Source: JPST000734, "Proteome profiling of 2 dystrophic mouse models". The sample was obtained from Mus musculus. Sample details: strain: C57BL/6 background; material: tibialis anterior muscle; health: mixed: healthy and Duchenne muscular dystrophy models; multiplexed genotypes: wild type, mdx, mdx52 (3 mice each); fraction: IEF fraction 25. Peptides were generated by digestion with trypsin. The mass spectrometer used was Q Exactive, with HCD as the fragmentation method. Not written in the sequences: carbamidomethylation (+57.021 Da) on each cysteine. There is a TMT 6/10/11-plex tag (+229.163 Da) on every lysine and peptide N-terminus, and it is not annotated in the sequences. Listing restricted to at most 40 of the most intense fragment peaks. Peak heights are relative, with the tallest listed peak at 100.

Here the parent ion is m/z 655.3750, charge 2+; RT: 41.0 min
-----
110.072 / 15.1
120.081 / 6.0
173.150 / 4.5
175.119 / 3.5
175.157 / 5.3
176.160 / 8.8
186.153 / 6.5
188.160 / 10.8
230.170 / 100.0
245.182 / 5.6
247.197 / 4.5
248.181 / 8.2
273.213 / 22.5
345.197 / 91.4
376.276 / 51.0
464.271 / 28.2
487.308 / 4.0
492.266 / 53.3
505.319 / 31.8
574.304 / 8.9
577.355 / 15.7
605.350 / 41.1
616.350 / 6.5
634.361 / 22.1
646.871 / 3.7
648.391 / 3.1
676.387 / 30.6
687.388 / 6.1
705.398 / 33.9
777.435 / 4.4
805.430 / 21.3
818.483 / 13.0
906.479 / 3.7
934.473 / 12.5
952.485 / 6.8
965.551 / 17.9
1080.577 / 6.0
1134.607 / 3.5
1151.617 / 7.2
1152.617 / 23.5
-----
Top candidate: DFLAEEK 0.99
Modifications: only the fixed ones
Molecular formula: C54[13C]8H98N10[15N]2O18
Calculated monoisotopic mass: 1308.7331 Da
Bond coverage: 6 of 6
Precursor neutral mass: 1308.735 Da
Order not shown by the fragments: none
What each peak is:
m/z 120.081: imm. F
m/z 230.170: intact tag
m/z 345.197: b1
m/z 376.276: y1
m/z 464.271: a2
m/z 487.308: y2-18
m/z 492.266: b2
m/z 505.319: y2
m/z 577.355: a3
m/z 605.350: b3
m/z 616.350: y3-18
m/z 634.361: y3
m/z 648.391: a4
m/z 676.387: b4
m/z 687.388: y4-18
m/z 705.398: y4
m/z 777.435: a5
m/z 805.430: b5
m/z 818.483: y5
m/z 906.479: a6
m/z 934.473: b6
m/z 965.551: y6